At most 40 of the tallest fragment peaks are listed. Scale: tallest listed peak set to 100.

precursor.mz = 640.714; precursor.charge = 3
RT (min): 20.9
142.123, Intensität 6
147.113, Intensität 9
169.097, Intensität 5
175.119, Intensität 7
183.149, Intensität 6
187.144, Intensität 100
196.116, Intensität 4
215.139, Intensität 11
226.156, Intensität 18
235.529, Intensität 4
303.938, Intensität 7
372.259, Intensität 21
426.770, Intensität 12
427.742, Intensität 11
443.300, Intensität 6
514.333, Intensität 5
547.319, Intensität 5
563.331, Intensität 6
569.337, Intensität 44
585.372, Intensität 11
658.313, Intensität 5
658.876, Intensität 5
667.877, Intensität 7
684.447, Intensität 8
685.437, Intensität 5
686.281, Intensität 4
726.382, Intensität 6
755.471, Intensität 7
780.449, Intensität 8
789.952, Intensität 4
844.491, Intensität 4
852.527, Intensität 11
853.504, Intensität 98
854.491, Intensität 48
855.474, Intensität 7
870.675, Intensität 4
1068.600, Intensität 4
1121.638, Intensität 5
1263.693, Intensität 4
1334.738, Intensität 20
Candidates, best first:
1. TIPITREEKPAVAAAPKK, 0.99
Intensity explained: 68% | Bonds covered: 9 of 17 | Protein: Alpha-crystallin B chain (Cryab, P23927) | Organism: Mus musculus | Observed mass: 1919.120 Da | Order not fixed by the main ion series: T1-I2, P3-K9, P16-K17
Assignments: a_2 = 187.14, y_16(2+) = 853.50, y_16(3+) = 569.34, y_3 = 372.26, internal KP = 226.16, y_9(2+) = 426.77, y_9 = 852.53, y_6 = 585.37, b_2 = 215.14, y_1 = 147.11, y_7 = 684.45, y_8 = 755.47, internal PITREE = 726.38, y_4 = 443.30, internal PA = 169.10, y_5 = 514.33, b_9 = 1068.60, y_16-H2O(2+) = 844.49

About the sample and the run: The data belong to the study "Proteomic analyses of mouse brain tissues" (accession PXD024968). The sample was sourced from Mus musculus. The study examines brain proteome changes in a creatine transporter (Slc6a8) knockout mouse model of creatine transporter deficiency and the effect of intranasal dodecyl creatine ester treatment. Label-free proteomics was done on cortex, hippocampus, cerebellum, brain stem and muscle from wild-type, vehicle-treated knockout and treated knockout mice (8 per group). This run set holds vehicle-treated knockout and wild-type mice. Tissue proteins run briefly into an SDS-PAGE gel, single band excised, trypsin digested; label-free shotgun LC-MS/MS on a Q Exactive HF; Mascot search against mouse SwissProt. Digestion enzyme: trypsin. The mass spectrometer used was Q Exactive HF, with HCD as the fragmentation method.